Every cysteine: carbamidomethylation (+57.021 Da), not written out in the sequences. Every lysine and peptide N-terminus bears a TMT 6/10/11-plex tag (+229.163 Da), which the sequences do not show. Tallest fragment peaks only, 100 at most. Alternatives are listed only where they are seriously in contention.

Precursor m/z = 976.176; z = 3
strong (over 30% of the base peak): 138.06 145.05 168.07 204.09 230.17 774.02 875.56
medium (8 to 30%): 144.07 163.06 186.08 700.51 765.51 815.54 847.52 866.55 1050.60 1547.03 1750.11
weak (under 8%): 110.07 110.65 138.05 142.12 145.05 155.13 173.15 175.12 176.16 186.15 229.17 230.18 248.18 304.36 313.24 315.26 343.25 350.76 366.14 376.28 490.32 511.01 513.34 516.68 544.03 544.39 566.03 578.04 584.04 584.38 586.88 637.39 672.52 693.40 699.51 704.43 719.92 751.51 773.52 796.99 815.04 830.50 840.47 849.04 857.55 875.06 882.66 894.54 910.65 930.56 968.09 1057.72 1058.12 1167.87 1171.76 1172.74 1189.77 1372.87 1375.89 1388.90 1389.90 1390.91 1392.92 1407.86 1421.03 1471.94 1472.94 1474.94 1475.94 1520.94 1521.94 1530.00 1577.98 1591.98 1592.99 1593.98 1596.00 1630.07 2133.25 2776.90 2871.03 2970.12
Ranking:
1) LKPLFN(HexNAc2Hex6)K with an M+1 precursor - 90%
Chemical formula: C118[13C]12H216N15[15N]3O55 | Monoisotopic mass: 2924.4972 Da | Matched intensity: 64% | Backbone bonds with an ion: 5 of 6 | Protein: Cation-dependent mannose-6-phosphate receptor (M6PR, P20645) | Location: 52-58 | Observed mass: 2925.506 Da (M+1 peak) | Residues the ladder does not order: P3-L4
Identified fragments: ox HexNAc fragment (138.06), ox HexNAc fragment (144.07), ox HexNAc-2H2O (168.07), ox HexNAc-H2O (186.08), ox HexNAc (204.09), whole tag (230.17), a1 (315.26), b1 (343.25), b2²⁺ (350.76), ox HexHexNAc (366.14), y1 (376.28), y2 (490.32), Y1³⁺ (584.04), Y1³⁺ isotope (584.38), y3 (637.39), a2 (672.52), b2 (700.51), Y0²⁺ (774.02), y5-NH3 (830.50), y5 (847.52), Y1²⁺ (875.56), a4 (882.66), b4 (910.65), b5 (1057.72), Y3²⁺ (1058.12), b6 (1171.76), Y0 (1547.03), Y1 (1750.11)

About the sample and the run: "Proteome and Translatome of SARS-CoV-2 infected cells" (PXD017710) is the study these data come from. The sample analysed here came from Homo sapiens. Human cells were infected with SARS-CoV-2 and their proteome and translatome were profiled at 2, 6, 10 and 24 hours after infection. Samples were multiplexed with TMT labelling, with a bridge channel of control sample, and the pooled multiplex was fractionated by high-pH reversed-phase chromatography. Sample details: run type: fraction series; material: cells; fraction: 8. Enzyme: trypsin. Spectra were recorded on Q Exactive HF using HCD fragmentation.